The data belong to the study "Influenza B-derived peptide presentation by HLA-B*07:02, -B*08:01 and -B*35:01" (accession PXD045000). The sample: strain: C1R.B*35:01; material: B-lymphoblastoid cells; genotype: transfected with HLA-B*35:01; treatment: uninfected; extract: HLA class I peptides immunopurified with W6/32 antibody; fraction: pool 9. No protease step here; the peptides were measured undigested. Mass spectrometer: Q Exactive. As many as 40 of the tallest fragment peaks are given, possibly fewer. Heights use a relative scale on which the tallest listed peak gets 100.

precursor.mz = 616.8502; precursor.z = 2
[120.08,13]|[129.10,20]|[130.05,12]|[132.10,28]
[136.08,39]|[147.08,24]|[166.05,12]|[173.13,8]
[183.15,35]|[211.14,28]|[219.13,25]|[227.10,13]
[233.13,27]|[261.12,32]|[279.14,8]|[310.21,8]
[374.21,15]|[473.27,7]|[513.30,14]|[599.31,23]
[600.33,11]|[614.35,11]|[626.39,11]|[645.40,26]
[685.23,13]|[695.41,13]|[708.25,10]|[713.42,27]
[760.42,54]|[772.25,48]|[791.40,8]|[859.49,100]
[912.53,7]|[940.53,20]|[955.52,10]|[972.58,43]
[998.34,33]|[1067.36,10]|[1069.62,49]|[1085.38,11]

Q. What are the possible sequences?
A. YPIVDGKLSIQ
Est. probability: 0.99

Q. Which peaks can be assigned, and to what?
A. 130.05: y1-NH3 | 136.08: immonium Y | 147.08: y1 | 183.15: internal PI-CO | 211.14: internal PI | 233.13: a2 | 261.12: b2 | 310.21: internal PIV | 374.21: b3 | 473.27: b4 | 645.40: y6 | 760.42: y7 | 859.49: y8 | 955.52: b9-H2O | 972.58: y9 | 1069.62: y10

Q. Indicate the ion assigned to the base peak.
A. m/z 859.49 corresponds to y8, i.e. the last 8 residues (VDGKLSIQ), charge 1+.

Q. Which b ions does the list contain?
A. b2, b3 and b4.